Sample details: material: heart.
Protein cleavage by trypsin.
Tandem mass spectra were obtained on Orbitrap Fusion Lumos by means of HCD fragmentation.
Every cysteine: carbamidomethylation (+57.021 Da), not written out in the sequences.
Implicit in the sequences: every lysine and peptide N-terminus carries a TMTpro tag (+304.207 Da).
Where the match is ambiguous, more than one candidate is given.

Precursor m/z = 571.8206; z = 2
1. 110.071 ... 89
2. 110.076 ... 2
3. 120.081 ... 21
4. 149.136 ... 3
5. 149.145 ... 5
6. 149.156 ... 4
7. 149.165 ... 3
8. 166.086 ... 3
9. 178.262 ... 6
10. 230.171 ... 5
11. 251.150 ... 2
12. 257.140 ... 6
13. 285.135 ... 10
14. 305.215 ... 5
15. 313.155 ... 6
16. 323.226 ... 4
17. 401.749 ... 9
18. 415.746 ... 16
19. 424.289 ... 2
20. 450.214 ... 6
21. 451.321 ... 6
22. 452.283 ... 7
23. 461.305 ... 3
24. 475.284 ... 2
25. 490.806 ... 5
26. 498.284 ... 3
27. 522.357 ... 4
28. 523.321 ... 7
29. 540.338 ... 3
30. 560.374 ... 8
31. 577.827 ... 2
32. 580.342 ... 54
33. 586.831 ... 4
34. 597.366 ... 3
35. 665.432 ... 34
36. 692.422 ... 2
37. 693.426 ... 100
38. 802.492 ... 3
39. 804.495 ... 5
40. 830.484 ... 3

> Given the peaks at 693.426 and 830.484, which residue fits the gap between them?
The peaks are 137.058 apart, matching histidine (H) with residue mass 137.059.

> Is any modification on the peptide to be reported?
No reportable modification.

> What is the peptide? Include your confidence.
1. FAGLHFF, 98%

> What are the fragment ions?
imm(H) = 110.071; imm(F) = 120.081; y1 = 166.086; internal-LH = 251.150; internal-HF-CO = 257.140; internal-HF = 285.135; whole tag = 305.215; y2 = 313.155; b5(2+) = 415.746; a1 = 424.289; y3 = 450.214; b1 = 452.283; b2 = 523.321; b3 = 580.342; a4 = 665.432; b4 = 693.426; a5 = 802.492; b5 = 830.484